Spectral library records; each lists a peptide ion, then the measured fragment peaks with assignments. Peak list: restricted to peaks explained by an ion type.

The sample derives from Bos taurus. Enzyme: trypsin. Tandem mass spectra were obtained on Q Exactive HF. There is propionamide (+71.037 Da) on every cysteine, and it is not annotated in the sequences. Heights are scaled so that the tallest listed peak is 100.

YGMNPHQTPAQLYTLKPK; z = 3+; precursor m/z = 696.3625
moz=147.113, y=37, assignment=y(1)
moz=221.092, y=38, assignment=b(2)
moz=226.154, y=29, assignment=y(2)-H2O
moz=235.117, y=27, assignment=int. PH
moz=242.185, y=38, assignment=int. LK
moz=244.164, y=100, assignment=y(2)
moz=297.155, y=36, assignment=int. PAQ
moz=372.260, y=37, assignment=y(3)
moz=485.342, y=33, assignment=y(4)
moz=586.393, y=60, assignment=y(5)
moz=613.272, y=35, assignment=b(11)^2+
moz=700.297, y=25, assignment=b(6)
moz=749.458, y=87, assignment=y(6)
moz=762.929, y=22, assignment=y(13)^2+
moz=811.451, y=33, assignment=y(14)^2+
moz=862.543, y=52, assignment=y(7)
moz=912.366, y=22, assignment=b(8)-NH3
moz=929.396, y=67, assignment=b(8)
moz=962.502, y=25, assignment=y(17)^2+
moz=990.594, y=21, assignment=y(8)
moz=1097.475, y=35, assignment=b(10)
moz=1225.535, y=33, assignment=b(11)
Chance of being right: 99%

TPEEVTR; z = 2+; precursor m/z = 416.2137
moz=70.066, y=51, assignment=immonium P
moz=72.081, y=76, assignment=immonium V
moz=84.045, y=20, assignment=immonium E-H2O
moz=102.055, y=87, assignment=immonium E
moz=158.092, y=9, assignment=y(1)-NH3
moz=171.113, y=100, assignment=a(2)
moz=175.119, y=78, assignment=y(1)
moz=199.108, y=36, assignment=b(2)
moz=328.154, y=11, assignment=b(3)
moz=375.235, y=71, assignment=y(3)
moz=486.268, y=14, assignment=y(4)-H2O
moz=504.277, y=89, assignment=y(4)
moz=615.308, y=29, assignment=y(5)-H2O
moz=633.318, y=51, assignment=y(5)
Chance of being right: 95%